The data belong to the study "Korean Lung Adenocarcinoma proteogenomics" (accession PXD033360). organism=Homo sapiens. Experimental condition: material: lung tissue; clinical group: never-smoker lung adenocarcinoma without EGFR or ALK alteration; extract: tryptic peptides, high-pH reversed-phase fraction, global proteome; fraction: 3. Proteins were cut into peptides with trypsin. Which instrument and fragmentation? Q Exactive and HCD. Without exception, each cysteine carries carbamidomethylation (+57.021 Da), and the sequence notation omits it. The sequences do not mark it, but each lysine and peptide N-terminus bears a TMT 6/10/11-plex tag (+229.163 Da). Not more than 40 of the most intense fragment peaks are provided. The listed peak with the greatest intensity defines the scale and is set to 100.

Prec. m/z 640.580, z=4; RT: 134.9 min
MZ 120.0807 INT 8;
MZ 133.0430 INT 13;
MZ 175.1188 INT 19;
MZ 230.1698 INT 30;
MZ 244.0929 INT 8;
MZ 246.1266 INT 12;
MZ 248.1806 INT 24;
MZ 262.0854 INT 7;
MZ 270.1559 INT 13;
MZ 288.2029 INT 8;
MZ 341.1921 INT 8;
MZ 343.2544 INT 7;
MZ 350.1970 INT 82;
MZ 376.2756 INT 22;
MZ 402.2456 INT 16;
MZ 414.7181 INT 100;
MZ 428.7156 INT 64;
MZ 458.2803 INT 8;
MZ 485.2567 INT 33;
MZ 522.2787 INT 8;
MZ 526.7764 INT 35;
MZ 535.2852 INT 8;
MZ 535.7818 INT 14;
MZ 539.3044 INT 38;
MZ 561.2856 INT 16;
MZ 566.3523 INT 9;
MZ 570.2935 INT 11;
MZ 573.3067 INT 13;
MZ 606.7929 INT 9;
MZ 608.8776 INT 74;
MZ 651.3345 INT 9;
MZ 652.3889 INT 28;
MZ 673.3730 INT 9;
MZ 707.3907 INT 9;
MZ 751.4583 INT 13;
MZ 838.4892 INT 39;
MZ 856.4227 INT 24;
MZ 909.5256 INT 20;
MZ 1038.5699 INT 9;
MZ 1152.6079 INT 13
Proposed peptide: VEDM[+15.9949]AELTCLNEASVLHNLR
Assignment confidence: 90%
Also possible: none found
PTMs: oxidation on M4
Elemental formula: C104[13C]4H180N29[15N]O37S2
Calculated mass: 2558.2672 Da
Explained intensity: 35%
Source protein: Myosin-11 (MYH11, P35749)
Organism: Homo sapiens
Observed mass: 2558.291 Da
Identified fragments:
MZ 120.0807 INT 8 unassigned;
MZ 133.0430 INT 13 C(cam) immonium;
MZ 175.1188 INT 19 y1;
MZ 230.1698 INT 30 intact tag;
MZ 244.0929 INT 8 unassigned;
MZ 246.1266 INT 12 unassigned;
MZ 248.1806 INT 24 unassigned;
MZ 262.0854 INT 7 unassigned;
MZ 270.1559 INT 13 y4^2+;
MZ 288.2029 INT 8 y2;
MZ 341.1921 INT 8 unassigned;
MZ 343.2544 INT 7 unassigned;
MZ 350.1970 INT 82 unassigned;
MZ 376.2756 INT 22 unassigned;
MZ 402.2456 INT 16 y3;
MZ 414.7181 INT 100 unassigned;
MZ 428.7156 INT 64 unassigned;
MZ 458.2803 INT 8 b2;
MZ 485.2567 INT 33 unassigned;
MZ 522.2787 INT 8 y4-NH3;
MZ 526.7764 INT 35 unassigned;
MZ 535.2852 INT 8 unassigned;
MZ 535.7818 INT 14 unassigned;
MZ 539.3044 INT 38 y4;
MZ 561.2856 INT 16 unassigned;
MZ 566.3523 INT 9 unassigned;
MZ 570.2935 INT 11 unassigned;
MZ 573.3067 INT 13 b3;
MZ 606.7929 INT 9 unassigned;
MZ 608.8776 INT 74 unassigned;
MZ 651.3345 INT 9 unassigned;
MZ 652.3889 INT 28 y5;
MZ 673.3730 INT 9 unassigned;
MZ 707.3907 INT 9 unassigned;
MZ 751.4583 INT 13 y6;
MZ 838.4892 INT 39 y7;
MZ 856.4227 INT 24 b6-CH4SO;
MZ 909.5256 INT 20 y8;
MZ 1038.5699 INT 9 y9;
MZ 1152.6079 INT 13 y10